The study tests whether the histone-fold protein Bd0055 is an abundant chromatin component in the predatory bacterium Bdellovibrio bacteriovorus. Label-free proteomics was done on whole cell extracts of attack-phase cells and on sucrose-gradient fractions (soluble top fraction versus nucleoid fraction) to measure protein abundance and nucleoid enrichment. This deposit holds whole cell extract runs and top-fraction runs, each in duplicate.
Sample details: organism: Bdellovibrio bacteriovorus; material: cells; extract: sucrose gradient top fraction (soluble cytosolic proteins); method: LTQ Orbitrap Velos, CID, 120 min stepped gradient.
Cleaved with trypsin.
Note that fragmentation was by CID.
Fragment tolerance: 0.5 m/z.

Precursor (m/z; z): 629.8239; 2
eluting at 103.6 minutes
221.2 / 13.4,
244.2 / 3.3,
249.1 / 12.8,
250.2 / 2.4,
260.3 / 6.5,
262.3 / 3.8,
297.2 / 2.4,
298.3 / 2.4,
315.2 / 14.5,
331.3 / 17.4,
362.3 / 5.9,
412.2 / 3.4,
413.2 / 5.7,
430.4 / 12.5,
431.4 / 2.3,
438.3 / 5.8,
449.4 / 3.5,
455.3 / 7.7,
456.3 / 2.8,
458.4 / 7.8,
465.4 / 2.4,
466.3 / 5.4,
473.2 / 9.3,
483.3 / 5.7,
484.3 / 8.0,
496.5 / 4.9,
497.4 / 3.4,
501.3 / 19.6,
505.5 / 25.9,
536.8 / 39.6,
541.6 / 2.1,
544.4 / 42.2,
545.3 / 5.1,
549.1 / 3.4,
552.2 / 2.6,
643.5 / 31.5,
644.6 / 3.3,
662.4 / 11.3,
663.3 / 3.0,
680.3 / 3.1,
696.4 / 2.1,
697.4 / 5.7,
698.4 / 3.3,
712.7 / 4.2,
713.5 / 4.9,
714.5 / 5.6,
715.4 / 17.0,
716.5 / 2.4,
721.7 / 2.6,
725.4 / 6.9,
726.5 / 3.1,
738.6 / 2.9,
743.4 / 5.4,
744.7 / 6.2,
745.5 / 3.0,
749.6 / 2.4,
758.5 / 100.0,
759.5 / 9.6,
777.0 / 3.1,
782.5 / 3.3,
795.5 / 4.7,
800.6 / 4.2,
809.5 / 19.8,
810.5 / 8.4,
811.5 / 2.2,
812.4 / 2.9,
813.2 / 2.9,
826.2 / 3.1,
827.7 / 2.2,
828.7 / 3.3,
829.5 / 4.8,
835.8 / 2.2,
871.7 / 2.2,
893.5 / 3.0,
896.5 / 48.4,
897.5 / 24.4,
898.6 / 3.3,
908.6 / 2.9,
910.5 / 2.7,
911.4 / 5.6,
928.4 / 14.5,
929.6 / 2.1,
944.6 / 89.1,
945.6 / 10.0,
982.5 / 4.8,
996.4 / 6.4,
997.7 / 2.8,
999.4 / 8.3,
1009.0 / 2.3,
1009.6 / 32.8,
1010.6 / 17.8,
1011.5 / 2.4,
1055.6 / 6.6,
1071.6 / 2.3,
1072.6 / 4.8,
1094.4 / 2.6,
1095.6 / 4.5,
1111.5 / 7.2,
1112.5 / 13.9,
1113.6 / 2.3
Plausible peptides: {"ADQWDVNVALK": "very high, 99%"}
Modifications: none; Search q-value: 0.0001; Source protein: Uncharacterized protein (Bd3772, Q6MGZ3); Measured neutral mass: 1257.633 Da
Peak labels: 260.3 (y2), 331.3 (y3), 430.4 (y4), 544.4 (y5), 643.5 (y6), 758.5 (y7), 944.6 (y8), 1072.6 (y9), 536.8 (y9^2), 315.2 (b3), 501.3 (b4), 715.4 (b6), 829.5 (b7), 928.4 (b8), 999.4 (b9), 1112.5 (b10), 297.2 (b3-H2O), 483.3 (b4-H2O), 484.3 (b4-NH3), 697.4 (b6-H2O), 812.4 (b7-NH3), 910.5 (b8-H2O), 911.4 (b8-NH3), 982.5 (b9-NH3), 1095.6 (b10-NH3), 473.2 (y8^2 or a4), 431.4 (y4 iso1), 545.3 (y5 iso1), 644.6 (y6 iso1), 716.5 (b6 iso1), 759.5 (y7 iso1), 929.6 (b8 iso1), 945.6 (y8 iso1), 1113.6 (b10 iso1)